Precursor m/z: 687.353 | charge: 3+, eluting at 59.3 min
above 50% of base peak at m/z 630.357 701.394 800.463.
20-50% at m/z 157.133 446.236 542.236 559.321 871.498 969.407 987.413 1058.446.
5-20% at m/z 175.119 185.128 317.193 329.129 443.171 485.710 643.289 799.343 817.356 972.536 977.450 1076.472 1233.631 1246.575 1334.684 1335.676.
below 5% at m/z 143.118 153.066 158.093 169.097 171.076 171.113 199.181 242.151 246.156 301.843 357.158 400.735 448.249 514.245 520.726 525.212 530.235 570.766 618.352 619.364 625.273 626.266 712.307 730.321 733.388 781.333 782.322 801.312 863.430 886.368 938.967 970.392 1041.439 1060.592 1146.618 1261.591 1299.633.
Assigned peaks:
- int(AV-CO), 143.12
- a2+, 157.13
- y1-NH3+, 158.09
- int(PA), 169.10
- int(AV), 171.11
- y1+, 175.12
- b2+, 185.13
- int(AVA), 242.15
- y2+, 246.16
- y3+, 317.19
- int(PAC(+57.02)), 329.13
- y8++, 400.74
- int(PAC(+57.02)N), 443.17
- y4+, 446.24
- int(PAC(+57.02)NV), 542.24
- y5+, 559.32
- y6+, 630.36
- int(PAC(+57.02)NVT), 643.29
- y7+, 701.39
- y8+, 800.46
- y9+, 871.50
- y12+, 1146.62
- y14+, 1334.68
Leading candidate: AIPAC(+57.02)NVTSSSTAVAALEAAR - 99%
Calculated monoisotopic mass: 2059.0368 Da | Matched intensity: 65% | Bonds covered: 12 of 20 | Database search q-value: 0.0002 | Taxon: Sordaria macrospora | Precursor neutral mass: 2059.037 Da | Peptide ends: one end was not made by the enzyme

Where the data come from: Taxon: Sordaria macrospora. Recorded for this sample: strain: R19027 (wild type); genotype: wild type; genome: PRJNA391581; material: mycelium; time: 7 days; medium: BMM liquid medium; method: trypsin digestion, pH 8. Peptides were produced with trypsin as the protease.